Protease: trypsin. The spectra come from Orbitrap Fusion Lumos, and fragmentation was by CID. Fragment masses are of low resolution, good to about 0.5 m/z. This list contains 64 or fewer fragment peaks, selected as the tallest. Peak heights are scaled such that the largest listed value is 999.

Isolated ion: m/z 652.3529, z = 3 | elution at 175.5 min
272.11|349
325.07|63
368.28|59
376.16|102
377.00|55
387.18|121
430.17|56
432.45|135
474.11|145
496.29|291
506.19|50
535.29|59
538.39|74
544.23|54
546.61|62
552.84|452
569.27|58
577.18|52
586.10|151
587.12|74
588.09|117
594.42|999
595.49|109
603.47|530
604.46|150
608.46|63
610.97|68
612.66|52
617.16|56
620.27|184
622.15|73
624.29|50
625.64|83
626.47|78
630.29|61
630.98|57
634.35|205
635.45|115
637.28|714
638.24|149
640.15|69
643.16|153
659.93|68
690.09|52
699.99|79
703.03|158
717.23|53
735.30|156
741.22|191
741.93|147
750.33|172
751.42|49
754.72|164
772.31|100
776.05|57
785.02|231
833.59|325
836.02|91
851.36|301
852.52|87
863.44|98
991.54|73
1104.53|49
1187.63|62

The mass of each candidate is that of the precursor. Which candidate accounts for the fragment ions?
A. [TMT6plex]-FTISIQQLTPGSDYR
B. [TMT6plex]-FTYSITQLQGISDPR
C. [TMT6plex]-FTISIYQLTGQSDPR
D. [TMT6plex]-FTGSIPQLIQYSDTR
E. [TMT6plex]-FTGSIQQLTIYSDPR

Chosen: E ([TMT6plex]-FTGSIQQLTIYSDPR). Number of matched b and y ions: 1 for A, 6 for B, 4 for C, 5 for D and 16 for E.

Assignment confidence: high, 99%
Peaks accounted for: 272.11 is y2+, 376.16 is y6++, 387.18 is y3+, 474.11 is y4+, 496.29 is b7++, 535.29 is b3+, 552.84 is b8++, 594.42 is b9-H2O++, 603.47 is b9++, 610.97 is y10++, 620.27 is y5-NH3+, 622.15 is b4+, 637.28 is y5+, 638.24 is y5+ M+1, 659.93 is b10++, 735.30 is b5+, 741.22 is b11++, 750.33 is y6+, 751.42 is y6+ M+1, 776.05 is b12-H2O++, 785.02 is b12++, 833.59 is b13-H2O++, 851.36 is y7+, 852.52 is y7+ M+1, 863.44 is b6+, 991.54 is b7+, 1104.53 is b8+, 1187.63 is b9-H2O+